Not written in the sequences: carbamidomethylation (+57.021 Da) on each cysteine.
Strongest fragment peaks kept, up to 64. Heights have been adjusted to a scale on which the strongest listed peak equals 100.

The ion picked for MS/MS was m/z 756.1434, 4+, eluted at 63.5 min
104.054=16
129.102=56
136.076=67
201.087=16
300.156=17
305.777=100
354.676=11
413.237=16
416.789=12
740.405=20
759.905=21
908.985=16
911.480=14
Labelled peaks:
- y6, 740.405
- y13++, 759.905
- y16++ +GQL, 908.985
- b2 +EA, 201.087
- b3 +V, 300.156
- b4 +L, 413.237
- b9, 911.480
- immonium M, 104.054
- immonium Y, 136.076
Possible peptides:
1. EAVLIQAGEYMGQLLEQASLHFFVTAR (highly likely, 90%)
Modifications: none | Theoretical neutral mass: 3020.5430 Da | Intensity explained: 53% | Source protein: Coagulation factor XIII A chain (F13A1, P00488)

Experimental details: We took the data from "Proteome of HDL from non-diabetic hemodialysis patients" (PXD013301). The sample derives from Homo sapiens. The sample was digested using trypsin. Source instrument: Q Exactive.